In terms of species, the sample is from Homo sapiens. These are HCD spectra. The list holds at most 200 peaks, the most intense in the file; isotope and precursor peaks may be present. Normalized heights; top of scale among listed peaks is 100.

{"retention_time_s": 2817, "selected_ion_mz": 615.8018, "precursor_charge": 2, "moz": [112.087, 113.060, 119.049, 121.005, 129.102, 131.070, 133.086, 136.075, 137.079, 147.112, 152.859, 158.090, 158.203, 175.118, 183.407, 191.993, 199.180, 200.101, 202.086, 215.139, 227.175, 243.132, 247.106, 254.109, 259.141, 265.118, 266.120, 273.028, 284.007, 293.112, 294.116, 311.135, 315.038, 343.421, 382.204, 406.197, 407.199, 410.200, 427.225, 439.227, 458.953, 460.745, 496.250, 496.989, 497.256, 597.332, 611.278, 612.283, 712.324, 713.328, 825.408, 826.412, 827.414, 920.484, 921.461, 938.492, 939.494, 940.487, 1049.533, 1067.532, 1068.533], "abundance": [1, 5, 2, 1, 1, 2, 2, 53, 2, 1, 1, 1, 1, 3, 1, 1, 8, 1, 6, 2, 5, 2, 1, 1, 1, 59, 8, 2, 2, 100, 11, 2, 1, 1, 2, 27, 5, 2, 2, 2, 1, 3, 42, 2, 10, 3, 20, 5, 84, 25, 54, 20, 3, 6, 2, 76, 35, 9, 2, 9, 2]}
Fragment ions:
y1 175.118
y3 439.227
y4 496.250
y5 611.278
y6 712.324
y7 825.408
y8 938.492
y9 1067.532
b2 293.112
b3 406.197
y1-NH3 158.090
y2-NH3 259.141
y8-H2O 920.484
y8-NH3 921.461
y8-H2O 2+ 460.745
a2 265.118
int LL-CO 199.180
int LT 215.139
int LL 227.175
int EL 243.132
immonium R-NH3 112.087
immonium Y 136.075
immonium Y 13C 137.079
a2 13C 266.120
b2 13C 294.116
b3 13C 407.199
y4 13C 497.256
y5 13C 612.283
y6 13C 713.328
y7 13C 826.412
y7 13C2 827.414
y8 13C 939.494
y9 13C 1068.533
Call: YELLTDGYTR [very strong, 99%]
Elemental formula: C55H83N13O19
Theoretical neutral mass: 1229.5928 Da
Precursor error: -3.1 ppm
Intensity explained: 92%
Protein's organism: Homo sapiens